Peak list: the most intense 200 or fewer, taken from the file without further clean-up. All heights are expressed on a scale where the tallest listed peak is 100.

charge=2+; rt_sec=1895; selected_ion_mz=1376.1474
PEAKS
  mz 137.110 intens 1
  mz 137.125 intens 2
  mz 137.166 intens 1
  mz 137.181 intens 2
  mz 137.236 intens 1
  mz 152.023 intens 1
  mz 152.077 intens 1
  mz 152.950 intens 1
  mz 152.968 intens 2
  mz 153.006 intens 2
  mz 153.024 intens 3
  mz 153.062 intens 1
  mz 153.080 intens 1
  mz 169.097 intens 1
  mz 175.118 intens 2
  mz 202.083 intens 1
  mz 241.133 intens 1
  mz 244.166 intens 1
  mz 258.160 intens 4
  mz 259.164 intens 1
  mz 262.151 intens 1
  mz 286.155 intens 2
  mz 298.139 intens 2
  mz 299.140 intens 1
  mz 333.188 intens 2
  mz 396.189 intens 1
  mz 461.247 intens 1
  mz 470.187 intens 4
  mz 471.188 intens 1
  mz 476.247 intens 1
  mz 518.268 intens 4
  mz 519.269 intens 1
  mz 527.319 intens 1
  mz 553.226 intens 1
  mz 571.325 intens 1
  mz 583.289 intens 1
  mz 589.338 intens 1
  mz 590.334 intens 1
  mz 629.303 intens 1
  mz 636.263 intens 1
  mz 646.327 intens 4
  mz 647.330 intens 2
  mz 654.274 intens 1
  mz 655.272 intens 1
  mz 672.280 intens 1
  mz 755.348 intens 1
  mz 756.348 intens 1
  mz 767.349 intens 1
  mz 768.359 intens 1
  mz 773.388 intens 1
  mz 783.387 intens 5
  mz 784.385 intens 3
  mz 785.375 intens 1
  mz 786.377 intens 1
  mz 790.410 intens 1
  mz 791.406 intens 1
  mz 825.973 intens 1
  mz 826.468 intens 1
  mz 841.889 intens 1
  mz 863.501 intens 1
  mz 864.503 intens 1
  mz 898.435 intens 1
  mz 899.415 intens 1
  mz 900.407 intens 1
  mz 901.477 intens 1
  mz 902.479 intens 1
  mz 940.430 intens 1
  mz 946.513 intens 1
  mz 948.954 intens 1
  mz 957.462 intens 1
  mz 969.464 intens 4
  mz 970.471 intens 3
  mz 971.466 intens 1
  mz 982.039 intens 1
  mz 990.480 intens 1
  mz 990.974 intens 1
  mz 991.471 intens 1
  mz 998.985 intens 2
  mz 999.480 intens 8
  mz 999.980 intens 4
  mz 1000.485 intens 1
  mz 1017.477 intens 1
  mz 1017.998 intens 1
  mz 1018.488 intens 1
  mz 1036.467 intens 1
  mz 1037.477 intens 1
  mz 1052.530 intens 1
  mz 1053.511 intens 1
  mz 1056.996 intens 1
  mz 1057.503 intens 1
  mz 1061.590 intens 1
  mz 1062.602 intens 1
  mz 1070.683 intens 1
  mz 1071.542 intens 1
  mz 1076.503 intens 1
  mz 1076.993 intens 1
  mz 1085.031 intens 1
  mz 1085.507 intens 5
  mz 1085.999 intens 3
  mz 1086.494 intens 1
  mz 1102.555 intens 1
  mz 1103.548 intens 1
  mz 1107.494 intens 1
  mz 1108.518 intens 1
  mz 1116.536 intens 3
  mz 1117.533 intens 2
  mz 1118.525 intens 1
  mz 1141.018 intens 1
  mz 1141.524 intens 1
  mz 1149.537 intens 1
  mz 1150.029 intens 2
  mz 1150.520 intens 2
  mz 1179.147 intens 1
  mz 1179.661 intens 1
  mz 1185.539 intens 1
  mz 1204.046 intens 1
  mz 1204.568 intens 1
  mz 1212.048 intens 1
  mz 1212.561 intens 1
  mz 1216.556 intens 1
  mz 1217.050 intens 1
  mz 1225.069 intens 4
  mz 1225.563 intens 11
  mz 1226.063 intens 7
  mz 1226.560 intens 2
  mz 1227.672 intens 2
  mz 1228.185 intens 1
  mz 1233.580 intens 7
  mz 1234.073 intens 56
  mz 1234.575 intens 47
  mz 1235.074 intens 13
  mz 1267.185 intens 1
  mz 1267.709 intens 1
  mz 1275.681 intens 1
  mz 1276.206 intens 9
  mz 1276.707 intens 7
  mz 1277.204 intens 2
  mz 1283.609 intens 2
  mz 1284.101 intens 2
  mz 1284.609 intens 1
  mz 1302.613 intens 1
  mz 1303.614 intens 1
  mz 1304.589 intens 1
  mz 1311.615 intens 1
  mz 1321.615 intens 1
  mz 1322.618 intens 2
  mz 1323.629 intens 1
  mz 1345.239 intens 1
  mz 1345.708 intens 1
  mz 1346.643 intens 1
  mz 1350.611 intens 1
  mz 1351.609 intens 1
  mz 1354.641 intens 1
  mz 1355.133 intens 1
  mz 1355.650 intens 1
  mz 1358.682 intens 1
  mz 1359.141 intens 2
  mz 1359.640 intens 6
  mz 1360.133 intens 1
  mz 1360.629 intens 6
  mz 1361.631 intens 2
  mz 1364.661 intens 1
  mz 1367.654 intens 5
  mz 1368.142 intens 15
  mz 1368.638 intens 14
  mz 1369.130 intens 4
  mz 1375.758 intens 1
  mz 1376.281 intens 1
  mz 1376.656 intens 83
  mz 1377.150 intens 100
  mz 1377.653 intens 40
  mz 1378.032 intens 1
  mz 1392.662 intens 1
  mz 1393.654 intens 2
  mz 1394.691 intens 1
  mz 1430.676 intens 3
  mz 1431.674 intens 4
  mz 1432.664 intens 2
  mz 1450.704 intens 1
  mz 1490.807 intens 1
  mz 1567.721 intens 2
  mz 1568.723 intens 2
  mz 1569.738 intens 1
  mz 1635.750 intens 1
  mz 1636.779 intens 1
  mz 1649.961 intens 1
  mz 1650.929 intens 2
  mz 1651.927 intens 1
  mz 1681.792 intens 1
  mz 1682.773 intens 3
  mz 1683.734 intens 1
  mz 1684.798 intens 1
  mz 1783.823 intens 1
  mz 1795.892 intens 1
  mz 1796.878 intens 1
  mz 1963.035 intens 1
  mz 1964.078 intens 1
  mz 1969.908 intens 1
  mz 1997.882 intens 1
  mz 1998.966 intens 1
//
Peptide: WVPAEGDTTINHAGWFWHQGQASR [0.99]
PTMs: none
Chemical formula: C125H171N37O35
Calculated monoisotopic mass: 2750.2738 Da
Bonds covered: 18 of 23
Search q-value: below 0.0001
Source protein: alpha-L-fucosidase (Amuc_0392, B2UNB9)
Location: 289-312
Organism: Akkermansia muciniphila
Matched peaks:
y1	175.12
a2	258.16
a2 isotope	259.16
y2	262.15
b2	286.16
internal PAE	298.14
internal PAE isotope	299.14
y3	333.19
y4	461.25
internal PAEGD	470.19
internal PAEGD isotope	471.19
y5	518.27
y5 isotope	519.27
b5	583.29
y6-NH3	629.30
y6	646.33
y6 isotope	647.33
y7	783.39
y7 isotope	784.39
y8	969.46
y8 isotope	970.47
y8 2nd isotope	971.47
y17-NH3^2+	990.48
y17-NH3^2+ isotope	990.97
y17-NH3^2+ 2nd isotope	991.47
y17^2+	998.99
y19-NH3^2+	1076.50
b19-H2O^2+	1108.52
y9	1116.54
y9 isotope	1117.53
y20-NH3^2+	1141.02
y20-NH3^2+ isotope	1141.52
y20^2+	1149.54
y22-NH3^2+	1225.07
y22-NH3^2+ isotope	1225.56
y22-NH3^2+ 2nd isotope	1226.06
y22-NH3^2+ 3rd isotope	1226.56
y22^2+	1233.58
y10	1302.61
b12-H2O	1303.61
b12-NH3	1304.59
b12	1321.62
b12 isotope	1322.62
b12 2nd isotope	1323.63
y11	1359.64
a13	1364.66
b13	1392.66
b13 isotope	1393.65
y12	1430.68
b14-H2O	1431.67
y13	1567.72
y13 isotope	1568.72
y13 2nd isotope	1569.74
b15	1635.75
y14	1681.79
Probable co-eluting peptide: SNPPPPSIPGGTPPPPSIPTPPAAPSVPK (2+, m/z 1376.24): b2 202.08, y2 244.17, b4 396.19, y5 527.32, b8 790.41, y9 863.50, b12 1102.56

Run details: The sample was taken from Akkermansia muciniphila ATCC BAA-835. Conditions of this sample: strain: MucT (ATCC BAA-835); material: cells; medium: basal medium; treatment: vehicle control; time: 21 h. Protease used: trypsin. These are HCD spectra acquired on Orbitrap Exploris 480.